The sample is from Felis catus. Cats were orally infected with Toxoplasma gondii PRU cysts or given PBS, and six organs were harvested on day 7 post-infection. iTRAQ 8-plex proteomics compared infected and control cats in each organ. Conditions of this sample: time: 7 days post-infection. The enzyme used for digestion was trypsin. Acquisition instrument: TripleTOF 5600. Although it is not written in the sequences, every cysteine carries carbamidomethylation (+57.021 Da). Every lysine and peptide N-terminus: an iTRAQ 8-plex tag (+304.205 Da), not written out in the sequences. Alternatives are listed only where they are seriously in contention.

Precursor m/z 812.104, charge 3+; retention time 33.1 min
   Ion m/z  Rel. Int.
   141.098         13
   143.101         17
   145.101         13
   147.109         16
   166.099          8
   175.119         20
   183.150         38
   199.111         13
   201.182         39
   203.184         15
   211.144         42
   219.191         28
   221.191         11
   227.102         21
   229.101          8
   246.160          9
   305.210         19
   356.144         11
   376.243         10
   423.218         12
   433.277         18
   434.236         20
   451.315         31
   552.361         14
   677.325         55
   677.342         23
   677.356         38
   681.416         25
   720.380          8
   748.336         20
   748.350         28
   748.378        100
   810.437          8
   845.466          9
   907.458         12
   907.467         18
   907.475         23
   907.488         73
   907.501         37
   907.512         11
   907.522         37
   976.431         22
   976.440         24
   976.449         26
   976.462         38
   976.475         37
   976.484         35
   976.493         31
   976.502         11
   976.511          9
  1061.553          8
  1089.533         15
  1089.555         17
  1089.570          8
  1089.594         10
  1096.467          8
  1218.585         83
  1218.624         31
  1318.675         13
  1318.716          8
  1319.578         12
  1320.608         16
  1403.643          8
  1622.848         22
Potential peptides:
1) QEDAPMIEPLVPEETK	99%
PTMs: only the fixed ones; Molecular formula: C93[13C]14H176N24[15N]2O35S; Calculated monoisotopic mass: 2433.2923 Da; Matched intensity: 29%; Cleavages seen: 11 of 15; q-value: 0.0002; Source protein: FERM domain-containing protein (EPB41L3, A0ABI7W928); Position in protein: 812-827; Taxon: Felis catus; Precursor neutral mass: 2433.290 Da
Peak identities: 748.378 = b4+; 1218.585 = b8+; 976.475 = b6+; 907.501 = y5+; 451.315 = y1+; 681.416 = y3+; 677.342 = b3+; 305.210 = cleaved tag; 433.277 = b1+; 1089.555 = b7+; 552.361 = y2+; 356.144 = int PEE; 810.437 = y4+; 720.380 = a4+